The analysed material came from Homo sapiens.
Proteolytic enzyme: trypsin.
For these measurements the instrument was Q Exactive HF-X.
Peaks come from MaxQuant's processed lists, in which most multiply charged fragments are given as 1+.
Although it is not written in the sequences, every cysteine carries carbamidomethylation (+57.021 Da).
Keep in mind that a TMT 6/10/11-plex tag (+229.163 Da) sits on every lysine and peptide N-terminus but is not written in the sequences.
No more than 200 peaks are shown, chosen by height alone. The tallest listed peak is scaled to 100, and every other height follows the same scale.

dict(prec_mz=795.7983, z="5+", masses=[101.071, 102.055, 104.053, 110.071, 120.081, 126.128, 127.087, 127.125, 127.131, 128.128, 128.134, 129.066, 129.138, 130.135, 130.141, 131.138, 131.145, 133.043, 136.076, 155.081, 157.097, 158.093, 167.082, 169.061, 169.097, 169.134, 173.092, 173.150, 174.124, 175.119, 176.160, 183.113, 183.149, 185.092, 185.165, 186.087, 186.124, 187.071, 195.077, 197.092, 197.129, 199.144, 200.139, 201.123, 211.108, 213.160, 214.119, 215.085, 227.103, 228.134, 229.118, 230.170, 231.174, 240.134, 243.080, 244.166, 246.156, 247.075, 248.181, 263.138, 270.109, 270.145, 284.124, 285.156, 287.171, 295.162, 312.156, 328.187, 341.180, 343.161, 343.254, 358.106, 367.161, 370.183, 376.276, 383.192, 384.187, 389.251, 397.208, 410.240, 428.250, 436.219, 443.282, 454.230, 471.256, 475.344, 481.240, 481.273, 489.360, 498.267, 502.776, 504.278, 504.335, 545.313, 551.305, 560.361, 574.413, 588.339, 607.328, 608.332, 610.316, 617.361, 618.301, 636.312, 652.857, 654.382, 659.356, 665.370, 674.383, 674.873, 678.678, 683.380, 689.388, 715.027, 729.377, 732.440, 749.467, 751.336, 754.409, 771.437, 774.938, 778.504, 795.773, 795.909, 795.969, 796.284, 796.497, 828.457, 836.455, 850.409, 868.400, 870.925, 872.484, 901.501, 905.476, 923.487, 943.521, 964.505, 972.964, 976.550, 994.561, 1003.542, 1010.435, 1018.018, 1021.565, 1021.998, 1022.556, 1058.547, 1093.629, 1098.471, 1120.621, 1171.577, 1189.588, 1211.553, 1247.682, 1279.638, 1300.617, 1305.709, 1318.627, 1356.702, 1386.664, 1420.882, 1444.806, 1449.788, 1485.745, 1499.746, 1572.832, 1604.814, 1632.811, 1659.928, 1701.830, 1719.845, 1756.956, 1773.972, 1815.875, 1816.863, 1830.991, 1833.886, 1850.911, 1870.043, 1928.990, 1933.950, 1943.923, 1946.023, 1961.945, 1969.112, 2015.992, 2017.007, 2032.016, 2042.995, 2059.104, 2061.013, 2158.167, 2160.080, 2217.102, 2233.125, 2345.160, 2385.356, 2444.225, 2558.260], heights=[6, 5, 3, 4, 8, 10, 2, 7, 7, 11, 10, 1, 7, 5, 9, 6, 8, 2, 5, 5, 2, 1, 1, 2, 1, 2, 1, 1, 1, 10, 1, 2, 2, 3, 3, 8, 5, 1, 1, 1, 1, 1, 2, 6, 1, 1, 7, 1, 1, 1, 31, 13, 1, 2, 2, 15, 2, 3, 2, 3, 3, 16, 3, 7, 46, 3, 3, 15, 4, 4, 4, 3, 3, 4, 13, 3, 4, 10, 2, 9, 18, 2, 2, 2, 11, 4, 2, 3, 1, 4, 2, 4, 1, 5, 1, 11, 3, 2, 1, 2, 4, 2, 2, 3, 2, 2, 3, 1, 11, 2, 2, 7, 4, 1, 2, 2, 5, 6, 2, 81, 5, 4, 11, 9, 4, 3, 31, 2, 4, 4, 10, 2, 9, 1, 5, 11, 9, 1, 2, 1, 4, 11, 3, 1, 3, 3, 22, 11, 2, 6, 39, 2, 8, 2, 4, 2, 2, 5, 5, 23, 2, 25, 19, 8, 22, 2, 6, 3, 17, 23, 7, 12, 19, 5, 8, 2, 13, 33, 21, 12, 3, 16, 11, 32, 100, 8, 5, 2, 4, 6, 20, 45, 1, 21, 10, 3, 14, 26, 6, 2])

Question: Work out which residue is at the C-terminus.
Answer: R (arginine).

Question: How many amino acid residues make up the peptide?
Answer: The peptide has 31 residues.

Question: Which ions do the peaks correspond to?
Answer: 175.119 y1+ +R, 389.251 y3+ +LT, 504.278 y4+ +D, 617.361 y5+ +I, 674.383 y6+ +G, 771.437 y7+ +P, 872.484 y8+ +T, 943.521 y9+ +A, 1058.547 y10+ +D, 1189.588 y11+ +M, 1318.627 y12+ +E, 481.273 b2+ +NH, 610.316 b3+ +E, 370.183 b4++ +E, 868.400 b5+ +E, 1356.702 b7+ +MK, 1485.745 b8+ +E, 1632.811 b9+ +F, 1719.845 b10+ +S, 1833.886 b11+ +N, 1961.945 b12+ +Q, 2061.013 b13+ +V, 2160.080 b14+ +V, 2217.102 b15+ +G, 2345.160 b16+ +Q, 2444.225 b17+ +V, 2558.260 b18+ +N, 1279.638 b18++, 158.093 y1-NH3+, 186.124 y3-H2O++, 754.409 y7-NH3+, 1171.577 y11-H2O+, 1300.617 y12-H2O+, 870.925 y16-H2O++, 1701.830 b10-H2O+, 1943.923 b12-H2O+, 972.964 b12-NH3++, 2042.995 b13-H2O+, 1021.998 b13-H2O++, 1604.814 a9+, 1933.950 a12+, 127.087 int. PG-CO, 155.081 int. PG, 157.097 int. VG, 173.092 int. AT, 186.087 int. GQ, 187.071 int. DA, 199.144 int. VV, 200.139 int. QV-CO, 201.123 int. VE-CO, 211.108 int. VE-H2O, 214.119 int. VN, 228.134 int. QV, 229.118 int. VE, 247.075 int. MD, 270.145 int. ATP, 285.156 int. VGQ, 343.161 int. NVE, 383.192 int. PGID, 101.071 imm Q, 102.055 imm E, 104.053 imm M, 110.071 imm H, 120.081 imm F, 230.170 whole tag, 126.128 tag reporter, 127.125 tag reporter, 127.131 tag reporter, 128.128 tag reporter, 128.134 tag reporter, 129.138 tag reporter, 130.135 tag reporter, 130.141 tag reporter, 131.138 tag reporter, 131.145 tag reporter, 231.174 whole tag iso1

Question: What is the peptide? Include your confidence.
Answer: NHEEEMKEFSNQVVGQVNVEMDATPGIDLTR
Estimated probability: 99%

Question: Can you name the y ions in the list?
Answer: y1, y3, y4, y5, y6, y7, y8, y9, y10, y11 and y12.

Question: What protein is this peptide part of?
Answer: Keratin, type I cytoskeletal 13 (KRT13, P13646), residues 242 to 272.

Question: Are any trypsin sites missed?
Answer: After K7; 1 in total.